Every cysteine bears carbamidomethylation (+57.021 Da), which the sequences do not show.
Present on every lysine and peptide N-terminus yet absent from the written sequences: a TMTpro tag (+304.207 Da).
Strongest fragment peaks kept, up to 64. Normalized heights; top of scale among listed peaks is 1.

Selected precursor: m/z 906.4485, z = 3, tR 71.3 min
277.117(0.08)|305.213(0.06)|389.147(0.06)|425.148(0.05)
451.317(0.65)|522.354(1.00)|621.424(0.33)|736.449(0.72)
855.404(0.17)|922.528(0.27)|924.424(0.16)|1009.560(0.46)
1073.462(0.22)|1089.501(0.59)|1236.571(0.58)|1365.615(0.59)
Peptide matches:
  EEYESFFEGQSASWDVAK (confidence 99%)
Molecular formula: C111[13C]14H179N23[15N]4O40; Calculated mass: 2716.3154 Da; Matched intensity: 95%; Protein: Receptor-type tyrosine-protein phosphatase kappa (PTPRK, Q15262); Location: 889-906; Observed mass: 2716.324 Da
Peak identities:
m/z 277.117: int. FE
m/z 305.213: whole tag
m/z 389.147: int. SWD
m/z 451.317: y_1
m/z 522.354: y_2
m/z 621.424: y_3
m/z 736.449: y_4
m/z 855.404: b_4
m/z 922.528: y_5
m/z 924.424: b_5-18
m/z 1009.560: y_6
m/z 1089.501: b_6
m/z 1236.571: b_7
m/z 1365.615: b_8

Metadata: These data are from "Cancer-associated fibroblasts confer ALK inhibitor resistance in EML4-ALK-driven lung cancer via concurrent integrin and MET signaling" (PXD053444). Sample source (organism): Homo sapiens. Sample conditions: run type: fraction series; extract: whole proteome (no phospho-enrichment); tmt channels: vehicle (DMSO) or ALK inhibitor (AL1), monoculture or coculture with fibroblasts, 4 replicates each; fraction: 11. Cleavage enzyme: trypsin. What were the spectra measured on? Q Exactive.